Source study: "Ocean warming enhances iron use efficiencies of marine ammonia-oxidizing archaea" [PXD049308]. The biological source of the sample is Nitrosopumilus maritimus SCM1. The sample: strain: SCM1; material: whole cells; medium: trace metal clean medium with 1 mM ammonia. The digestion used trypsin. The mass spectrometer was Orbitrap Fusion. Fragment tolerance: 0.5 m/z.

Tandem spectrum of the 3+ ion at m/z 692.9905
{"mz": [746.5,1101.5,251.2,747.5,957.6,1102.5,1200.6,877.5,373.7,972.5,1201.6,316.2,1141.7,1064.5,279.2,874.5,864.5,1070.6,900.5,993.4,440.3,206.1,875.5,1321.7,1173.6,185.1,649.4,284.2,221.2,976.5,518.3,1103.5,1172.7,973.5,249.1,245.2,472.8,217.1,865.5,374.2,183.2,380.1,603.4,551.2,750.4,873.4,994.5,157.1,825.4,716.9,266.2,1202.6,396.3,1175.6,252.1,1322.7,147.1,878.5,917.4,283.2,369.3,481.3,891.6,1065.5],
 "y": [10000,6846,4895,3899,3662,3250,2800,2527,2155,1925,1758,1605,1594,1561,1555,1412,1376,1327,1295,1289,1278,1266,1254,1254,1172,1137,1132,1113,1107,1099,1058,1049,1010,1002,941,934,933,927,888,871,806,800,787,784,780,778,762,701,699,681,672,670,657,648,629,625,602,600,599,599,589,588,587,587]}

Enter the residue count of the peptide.
A total of 19 residues.

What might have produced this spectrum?
ALEAHMDGFEVMPMAQATK
Confidence: 0.98

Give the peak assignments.
* 147.1 = y(1)+
* 157.1 = a(2)+
* 185.1 = b(2)+
* 373.7 = y(7)++
* 518.3 = y(5)+
* 551.2 = b(10)++
* 649.4 = y(6)+
* 746.5 = y(7)+
* 747.5 = y(7)+ isotope
* 750.4 = b(7)-H2O+
* 825.4 = b(8)+
* 873.4 = y(16)-H2O++
* 877.5 = y(8)+
* 878.5 = y(8)+ isotope
* 972.5 = b(9)+
* 973.5 = b(9)+ isotope
* 976.5 = y(9)+
* 1101.5 = b(10)+
* 1102.5 = b(10)+ isotope
* 1200.6 = b(11)+
* 1201.6 = b(11)+ isotope